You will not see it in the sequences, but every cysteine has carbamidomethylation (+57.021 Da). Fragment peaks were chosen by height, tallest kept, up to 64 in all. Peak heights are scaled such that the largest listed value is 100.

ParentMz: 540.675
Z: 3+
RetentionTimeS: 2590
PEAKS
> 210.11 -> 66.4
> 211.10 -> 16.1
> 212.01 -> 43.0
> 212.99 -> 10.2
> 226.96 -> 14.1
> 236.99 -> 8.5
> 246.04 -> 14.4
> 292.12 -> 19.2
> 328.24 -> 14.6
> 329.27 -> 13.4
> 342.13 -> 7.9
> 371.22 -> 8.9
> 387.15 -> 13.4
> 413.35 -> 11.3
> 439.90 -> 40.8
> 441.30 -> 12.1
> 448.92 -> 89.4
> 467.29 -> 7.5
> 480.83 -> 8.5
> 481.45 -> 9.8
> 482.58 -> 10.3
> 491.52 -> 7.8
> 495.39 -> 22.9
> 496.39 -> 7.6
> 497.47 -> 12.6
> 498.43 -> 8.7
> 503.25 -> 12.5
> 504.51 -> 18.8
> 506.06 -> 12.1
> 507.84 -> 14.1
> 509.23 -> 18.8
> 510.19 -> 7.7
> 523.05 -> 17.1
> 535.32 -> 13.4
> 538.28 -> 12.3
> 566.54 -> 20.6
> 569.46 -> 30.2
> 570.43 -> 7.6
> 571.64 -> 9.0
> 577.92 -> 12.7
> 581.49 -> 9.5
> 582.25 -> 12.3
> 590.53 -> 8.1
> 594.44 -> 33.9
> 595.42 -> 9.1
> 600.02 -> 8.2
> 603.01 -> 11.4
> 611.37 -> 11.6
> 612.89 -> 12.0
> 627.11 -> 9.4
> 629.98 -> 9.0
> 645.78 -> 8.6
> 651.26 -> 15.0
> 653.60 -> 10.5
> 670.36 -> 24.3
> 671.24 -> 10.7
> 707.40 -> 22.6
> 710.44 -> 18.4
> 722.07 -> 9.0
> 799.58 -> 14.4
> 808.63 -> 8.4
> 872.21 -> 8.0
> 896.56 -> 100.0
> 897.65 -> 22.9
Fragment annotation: y2 = 246.04; y3-NH3 = 342.13; y8-H2O++ = 439.90; b4 = 441.30; y8++ = 448.92; y5 = 569.46; y5 M+1 = 570.43; y11++ = 590.53; b6-NH3 = 594.44; b6-NH3 M+1 = 595.42; b6 = 611.37; y6 = 670.36; y6 M+1 = 671.24; y7 = 799.58; y8 = 896.56; y8 M+1 = 897.65
Candidates: {"VLGK[Carbamyl]GLLPETPLIVK": "90%"}
Modified residues: carbamylation on K4; Elemental formula: C76H134N18O20; From protein: Large ribosomal subunit protein uL15 (rpl-27a, Q9BKU5); Residues: 108-122; Protein's organism: Caenorhabditis elegans; Observed mass: 1619.003 Da; Residues the ladder does not order: V1-K4, G5-L6, P11-I13, V14-K15

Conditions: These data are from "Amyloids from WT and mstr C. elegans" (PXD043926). Sample source (organism): Caenorhabditis elegans. Young adult worms homogenized in NP-40 lysis buffer, Benzonase-treated; insoluble pellet washed, amyloids recovered in water washes and salted out with 200 mM NaCl; trypsin and chymotrypsin digestion; Orbitrap Fusion Lumos LC-MS/MS. Recorded for this sample: strain: N2; genotype: wild type; material: whole worms; time: young adult; extract: amyloid enrichment (water-recovered, NaCl-precipitated insoluble fraction). Digested with trypsin. The instrument in this experiment was Orbitrap Fusion Lumos; ions were fragmented by HCD. Fragment tolerance: 0.5 m/z.